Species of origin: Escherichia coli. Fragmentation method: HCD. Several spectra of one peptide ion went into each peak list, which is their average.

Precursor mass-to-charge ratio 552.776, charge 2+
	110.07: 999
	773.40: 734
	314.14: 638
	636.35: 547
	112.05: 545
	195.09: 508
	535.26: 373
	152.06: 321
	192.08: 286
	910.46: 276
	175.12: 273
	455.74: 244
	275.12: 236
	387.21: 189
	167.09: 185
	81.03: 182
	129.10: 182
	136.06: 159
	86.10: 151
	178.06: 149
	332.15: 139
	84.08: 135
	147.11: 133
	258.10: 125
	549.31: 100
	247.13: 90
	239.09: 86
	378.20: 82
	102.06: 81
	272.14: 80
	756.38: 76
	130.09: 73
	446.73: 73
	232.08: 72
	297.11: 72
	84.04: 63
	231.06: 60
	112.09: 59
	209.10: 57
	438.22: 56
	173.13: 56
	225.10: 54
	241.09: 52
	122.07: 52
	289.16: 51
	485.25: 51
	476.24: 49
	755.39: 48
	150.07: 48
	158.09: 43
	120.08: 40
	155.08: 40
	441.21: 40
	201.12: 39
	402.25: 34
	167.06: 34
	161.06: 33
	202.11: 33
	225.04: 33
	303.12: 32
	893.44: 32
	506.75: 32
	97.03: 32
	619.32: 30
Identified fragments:
m/z 175.12: y1
m/z 289.16: y2
m/z 402.25: y3
m/z 549.31: y4
m/z 636.35: y5
m/z 773.40: y6
m/z 387.21: y6(2+)
m/z 910.46: y7
m/z 455.74: y7(2+)
m/z 195.09: b2
m/z 332.15: b3
m/z 158.09: y1-NH3
m/z 272.14: y2-NH3
m/z 619.32: y5-NH3
m/z 755.39: y6-H2O
m/z 756.38: y6-NH3
m/z 378.20: y6-H2O(2+)
m/z 893.44: y7-NH3
m/z 446.73: y7-H2O(2+)
m/z 314.14: b3-H2O
m/z 167.09: a2
m/z 225.10: int HS
m/z 247.13: int HH-CO
m/z 275.12: int HH
m/z 485.25: int HSFI
m/z 86.10: immonium L/I
m/z 110.07: immonium H
m/z 112.09: immonium R-NH3
m/z 120.08: immonium F
Candidates, best first:
1. GHHHSFINR [0.99]
Elemental formula: C48H69N19O12 | Explained intensity: 61% | Bond coverage: 7 of 8 | Species: Escherichia coli